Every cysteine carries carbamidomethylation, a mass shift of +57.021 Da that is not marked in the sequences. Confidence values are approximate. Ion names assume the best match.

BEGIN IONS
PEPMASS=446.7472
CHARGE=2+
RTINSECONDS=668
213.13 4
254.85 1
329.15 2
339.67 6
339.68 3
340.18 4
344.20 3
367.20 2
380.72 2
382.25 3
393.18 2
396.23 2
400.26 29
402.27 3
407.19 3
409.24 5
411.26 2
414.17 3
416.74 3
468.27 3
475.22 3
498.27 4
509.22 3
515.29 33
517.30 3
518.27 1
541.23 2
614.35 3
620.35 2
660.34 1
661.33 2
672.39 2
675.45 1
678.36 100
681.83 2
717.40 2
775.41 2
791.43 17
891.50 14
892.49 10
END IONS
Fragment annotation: [(400.26, "y3"), (515.29, "y4"), (678.36, "y5"), (339.68, "y5++"), (791.43, "y6"), (396.23, "y6++"), (382.25, "y3-H2O"), (498.27, "y4-NH3"), (660.34, "y5-H2O"), (661.33, "y5-NH3"), (475.22, "b4-H2O"), (407.19, "int(YDK)")]
Best match: TLYDKPR
Posterior probability: 99%
Could also be: none close
PTMs: none
Chemical formula: C40H65N11O12
Calculated mass: 891.4814 Da
Intensity explained: 69%
Backbone bonds with an ion: 4 of 6
Source protein: Cytochrome C family protein (CCNA_01767, A0A0H3C872)
Location: 120-126

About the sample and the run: The sample under study is from Caulobacter vibrioides NA1000. The sample: strain: NA1000; medium: PYE. enzyme=trypsin. Data were collected on timsTOF Pro.